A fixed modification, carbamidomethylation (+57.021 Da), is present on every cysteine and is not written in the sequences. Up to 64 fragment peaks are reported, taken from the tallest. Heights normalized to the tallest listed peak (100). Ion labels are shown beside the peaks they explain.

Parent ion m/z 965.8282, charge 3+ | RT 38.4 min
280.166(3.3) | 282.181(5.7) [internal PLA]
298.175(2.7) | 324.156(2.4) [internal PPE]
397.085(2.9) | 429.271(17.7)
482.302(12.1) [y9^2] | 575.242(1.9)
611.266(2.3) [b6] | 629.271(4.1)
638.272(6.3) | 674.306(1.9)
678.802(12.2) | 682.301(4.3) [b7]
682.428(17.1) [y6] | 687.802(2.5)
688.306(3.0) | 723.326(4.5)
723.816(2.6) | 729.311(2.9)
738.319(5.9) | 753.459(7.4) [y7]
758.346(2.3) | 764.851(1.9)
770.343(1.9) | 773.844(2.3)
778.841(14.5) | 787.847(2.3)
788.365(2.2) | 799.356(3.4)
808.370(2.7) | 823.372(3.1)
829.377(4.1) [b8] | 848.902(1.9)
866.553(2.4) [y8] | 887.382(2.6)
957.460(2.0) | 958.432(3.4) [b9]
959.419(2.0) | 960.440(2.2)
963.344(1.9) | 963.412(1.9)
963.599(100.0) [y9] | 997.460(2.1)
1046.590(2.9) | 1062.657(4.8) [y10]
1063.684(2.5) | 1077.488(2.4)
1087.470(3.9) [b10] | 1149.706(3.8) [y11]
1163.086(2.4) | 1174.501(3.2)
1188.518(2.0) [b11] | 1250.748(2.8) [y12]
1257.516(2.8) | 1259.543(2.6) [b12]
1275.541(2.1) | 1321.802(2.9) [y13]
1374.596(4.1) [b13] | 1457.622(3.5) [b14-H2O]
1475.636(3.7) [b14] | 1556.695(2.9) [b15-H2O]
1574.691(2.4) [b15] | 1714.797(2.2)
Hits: {"EAPPESAFEETADTVATSVPLAPVPLTR": "secure"}
Modified residues: none | Formula: C128H203N31O45 | Precursor error: +2.7 ppm | Matched intensity: 57% | Backbone bonds with an ion: 17 of 27 | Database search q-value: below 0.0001 | Protein: TPR domain protein (MXAN_4627, Q1D3I0) | Taxon: Myxococcus xanthus | Order taken from the database: E1-S6, P23-R28

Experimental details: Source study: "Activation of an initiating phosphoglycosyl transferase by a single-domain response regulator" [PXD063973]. The sample under study is from Myxococcus xanthus DK 1622. Sample details: strain: DK1622 background; material: cells. Enzyme used for proteolysis: trypsin. Mass spectrometer Orbitrap Exploris 480, fragmentation HCD.